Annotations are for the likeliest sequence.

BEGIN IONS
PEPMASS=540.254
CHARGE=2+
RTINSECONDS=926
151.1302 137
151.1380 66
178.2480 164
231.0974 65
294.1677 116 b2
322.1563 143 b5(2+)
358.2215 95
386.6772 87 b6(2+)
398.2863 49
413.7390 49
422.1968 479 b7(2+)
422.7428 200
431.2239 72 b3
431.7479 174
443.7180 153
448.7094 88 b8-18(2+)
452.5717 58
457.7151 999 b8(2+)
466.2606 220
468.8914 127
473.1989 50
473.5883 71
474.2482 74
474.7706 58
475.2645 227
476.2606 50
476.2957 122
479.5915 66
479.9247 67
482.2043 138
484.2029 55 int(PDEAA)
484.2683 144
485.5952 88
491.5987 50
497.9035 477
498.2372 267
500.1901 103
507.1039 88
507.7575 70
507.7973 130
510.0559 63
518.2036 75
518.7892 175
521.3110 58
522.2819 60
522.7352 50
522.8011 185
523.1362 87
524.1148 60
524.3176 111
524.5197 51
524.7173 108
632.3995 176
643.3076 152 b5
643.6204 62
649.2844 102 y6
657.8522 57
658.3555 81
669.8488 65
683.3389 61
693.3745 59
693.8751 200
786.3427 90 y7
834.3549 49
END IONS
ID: HRHPDEAAF [0.99]
Modifications: none
Elemental formula: C47H66N16O14
Calculated monoisotopic mass: 1078.4944 Da
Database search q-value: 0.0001
Residues the ladder does not order: H1-R2, P4-D5

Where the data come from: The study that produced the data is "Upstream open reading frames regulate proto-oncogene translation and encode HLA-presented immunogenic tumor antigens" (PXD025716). The sample analysed here came from Homo sapiens. Sample details: material: CD34-enriched hematopoietic progenitor cells from mobilized blood; clinical group: benign (no hematological malignancy); extract: HLA class I peptides (W6/32 immunoaffinity); method: nano-LC-MS/MS, Orbitrap Fusion Lumos, CID, positive. Prep note: protease digestion skipped. Fragment ions were generated by CID.